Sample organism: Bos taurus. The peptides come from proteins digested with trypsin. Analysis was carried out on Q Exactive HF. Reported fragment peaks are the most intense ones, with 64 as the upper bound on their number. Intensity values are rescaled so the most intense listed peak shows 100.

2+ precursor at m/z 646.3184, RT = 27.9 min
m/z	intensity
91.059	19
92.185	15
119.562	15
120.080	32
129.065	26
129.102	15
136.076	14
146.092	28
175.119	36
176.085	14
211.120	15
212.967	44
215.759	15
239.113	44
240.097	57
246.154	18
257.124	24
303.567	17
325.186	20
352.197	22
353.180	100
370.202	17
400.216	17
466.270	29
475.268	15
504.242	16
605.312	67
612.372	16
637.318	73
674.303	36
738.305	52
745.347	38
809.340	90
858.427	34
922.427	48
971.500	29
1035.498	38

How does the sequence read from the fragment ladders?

The uncharged mass of the precursor at m/z 646.3184 (2+) is 1290.622 Da.

For the y series, read from the C-terminus and start from water plus a proton (19.018):
y1 175.119: +156.101 = R
y2 246.154: +71.035 = A
y4 504.242: +258.088 = tentatively E + E
y6 738.305: +234.063 = a gap that fits M(+15.99) + S (order open)
y7 809.340: +71.035 = A
y8 922.427: +113.087 = L/I
y9 1035.498: +113.071 = L/I
Taking the last y ion from MH+ leaves 256.13 = tentatively Q + Q

The b ions, taken from the N-terminus, build up from a proton (1.007):
b2 257.124: +256.117 = tentatively Q + Q
b3 370.202: +113.078 = L/I

Reading, N- to C-terminus: (256.117 Da)LLA(234.063 Da)(258.088 Da)AR (unresolved stretches are given as masses). Leu and Ile weigh the same, so both are written L.

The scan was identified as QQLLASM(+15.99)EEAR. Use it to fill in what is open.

QQ weighs 256.117, for the gap of 256.117.
SM(+15.99) weighs 234.067, for the gap of 234.063.
EE weighs 258.085, for the gap of 258.088.
Total: 1290.624 Da calculated, 1290.622 Da from the precursor.

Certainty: very strong, 99%
Annotated peaks:
353.18: b3-NH3
809.34: y7
637.32: precursor-H2O²⁺
240.10: b2-NH3
738.31: y6
922.43: y8
239.11: b2-H2O
745.35: y7-CH4SO
1035.50: y9
674.30: y6-CH4SO
175.12: y1
858.43: y8-CH4SO
466.27: b4-NH3
257.12: b2
352.20: b3-H2O
246.15: y2
370.20: b3
504.24: y4